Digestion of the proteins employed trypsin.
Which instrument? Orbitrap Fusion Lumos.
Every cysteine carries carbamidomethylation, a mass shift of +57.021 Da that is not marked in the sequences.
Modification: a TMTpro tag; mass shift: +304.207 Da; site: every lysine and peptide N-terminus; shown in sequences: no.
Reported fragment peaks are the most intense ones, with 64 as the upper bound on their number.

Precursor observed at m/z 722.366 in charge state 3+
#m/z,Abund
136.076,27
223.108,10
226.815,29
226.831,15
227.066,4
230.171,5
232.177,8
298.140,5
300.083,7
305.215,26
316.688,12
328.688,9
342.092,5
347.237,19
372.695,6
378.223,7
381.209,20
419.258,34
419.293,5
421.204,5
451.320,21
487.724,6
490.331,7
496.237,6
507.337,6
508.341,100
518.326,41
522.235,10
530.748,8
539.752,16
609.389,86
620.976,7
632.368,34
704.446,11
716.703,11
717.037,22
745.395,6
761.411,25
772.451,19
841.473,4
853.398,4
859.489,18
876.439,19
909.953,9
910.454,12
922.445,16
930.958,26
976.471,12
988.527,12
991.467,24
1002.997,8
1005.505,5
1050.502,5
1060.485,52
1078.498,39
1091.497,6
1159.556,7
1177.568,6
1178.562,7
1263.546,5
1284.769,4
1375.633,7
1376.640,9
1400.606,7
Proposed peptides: {"NVNEDDSVESYTGK": 0.99}
Modified residues: only the fixed ones
Share of listed intensity explained: 62%
Bond coverage: 13 of 13
Fragment assignments: 508.341 -> y2, 609.389 -> y3, 1060.485 -> b7-H2O, 518.326 -> b2, 1078.498 -> b7, 419.258 -> b1, 632.368 -> b3, 136.076 -> Y immonium, 305.215 -> intact tag, 761.411 -> b4, 991.467 -> b6, 451.320 -> y1, 772.451 -> y4, 876.439 -> b5, 859.489 -> y5, 988.527 -> y6, 1376.640 -> b10-H2O M+1, 1375.633 -> b10-H2O, 1178.562 -> b8 M+1, 1159.556 -> b8-H2O, 490.331 -> a2, 1177.568 -> b8, 1050.502 -> a7, 841.473 -> y5-H2O